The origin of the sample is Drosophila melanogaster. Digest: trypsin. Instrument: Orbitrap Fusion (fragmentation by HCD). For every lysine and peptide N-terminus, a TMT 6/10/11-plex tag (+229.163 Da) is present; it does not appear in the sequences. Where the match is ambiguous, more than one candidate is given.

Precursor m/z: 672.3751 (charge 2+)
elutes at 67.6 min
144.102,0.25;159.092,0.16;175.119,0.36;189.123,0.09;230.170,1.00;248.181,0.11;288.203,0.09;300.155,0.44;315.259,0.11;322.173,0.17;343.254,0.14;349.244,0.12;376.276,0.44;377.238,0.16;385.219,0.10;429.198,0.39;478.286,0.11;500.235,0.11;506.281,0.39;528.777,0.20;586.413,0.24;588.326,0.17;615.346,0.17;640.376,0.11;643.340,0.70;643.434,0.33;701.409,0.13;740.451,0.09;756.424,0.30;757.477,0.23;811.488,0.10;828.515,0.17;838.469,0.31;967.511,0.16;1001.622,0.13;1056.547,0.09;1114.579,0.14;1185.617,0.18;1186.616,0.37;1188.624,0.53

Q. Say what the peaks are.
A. y1 = 175.12; y2 = 288.20; y4 = 588.33; y5 = 701.41; y6 = 838.47; y7 = 967.51; b1 = 377.24; b2 = 506.28; b3 = 643.34; b4 = 756.42; b6 = 1056.55; b6²⁺ = 528.78; y3-NH3 = 385.22; a1 = 349.24; a2 = 478.29; a3 = 615.35; Imm-W = 159.09; cleaved tag = 230.17

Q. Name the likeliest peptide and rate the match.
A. FEHIWNLR
Probability: 0.99